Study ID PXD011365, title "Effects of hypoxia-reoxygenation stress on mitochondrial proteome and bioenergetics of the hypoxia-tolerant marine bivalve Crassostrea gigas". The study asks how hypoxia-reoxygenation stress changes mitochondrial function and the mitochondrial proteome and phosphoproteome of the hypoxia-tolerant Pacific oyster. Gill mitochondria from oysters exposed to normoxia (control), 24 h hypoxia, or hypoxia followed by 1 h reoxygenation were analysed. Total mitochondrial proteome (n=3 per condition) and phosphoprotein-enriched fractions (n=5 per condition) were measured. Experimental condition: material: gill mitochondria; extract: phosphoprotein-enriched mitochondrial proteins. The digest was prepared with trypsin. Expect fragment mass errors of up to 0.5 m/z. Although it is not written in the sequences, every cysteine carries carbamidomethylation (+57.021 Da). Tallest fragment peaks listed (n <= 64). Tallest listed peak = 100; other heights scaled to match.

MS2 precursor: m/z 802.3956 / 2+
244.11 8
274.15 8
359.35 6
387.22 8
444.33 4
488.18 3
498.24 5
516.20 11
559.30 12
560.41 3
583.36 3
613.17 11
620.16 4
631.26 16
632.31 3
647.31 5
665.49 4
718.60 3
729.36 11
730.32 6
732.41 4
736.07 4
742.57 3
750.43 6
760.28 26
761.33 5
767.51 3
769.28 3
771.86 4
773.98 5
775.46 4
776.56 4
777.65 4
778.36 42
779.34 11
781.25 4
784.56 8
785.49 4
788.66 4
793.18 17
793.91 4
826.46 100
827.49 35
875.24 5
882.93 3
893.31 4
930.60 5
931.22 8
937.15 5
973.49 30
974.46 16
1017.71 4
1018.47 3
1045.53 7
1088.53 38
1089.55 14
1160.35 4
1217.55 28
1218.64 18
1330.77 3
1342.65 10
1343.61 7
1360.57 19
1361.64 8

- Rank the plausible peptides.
  1. TGDIEDFPGLDSIPK - 99%

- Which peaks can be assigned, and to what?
  826.46 y(8); 778.36 b(7); 1088.53 y(10); 827.49 y(8) isotope; 973.49 y(9); 1217.55 y(11); 760.28 b(7)-H2O; 1360.57 b(13); 1218.64 y(11) isotope; 793.18 precursor-H2O++; 631.26 b(6); 974.46 y(9) isotope; 1089.55 y(10) isotope; 559.30 y(5); 729.36 y(7); 613.17 b(6)-H2O; 516.20 b(5); 779.34 b(7) isotope; 1342.65 b(13)-H2O; 1361.64 b(13) isotope; 244.11 y(2); 387.22 b(4); 274.15 b(3); 1045.53 b(10); 1343.61 b(13)-H2O isotope; 730.32 y(7) isotope; 498.24 b(5)-H2O; 875.24 b(8); 761.33 b(7)-H2O isotope; 1160.35 b(11); 444.33 y(4); 488.18 a(5); 560.41 y(5) isotope; 632.31 b(6) isotope; 1330.77 y(12)

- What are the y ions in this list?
  y2, y4, y5, y7, y8, y9, y10, y11 and y12.

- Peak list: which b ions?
  b3, b4, b5, b6, b7, b8, b10, b11 and b13.

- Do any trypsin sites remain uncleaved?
  No missed cleavages.

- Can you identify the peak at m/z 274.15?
  The signal at m/z 274.15 is annotated b(3): the first 3 residues (TGD), charge 1+.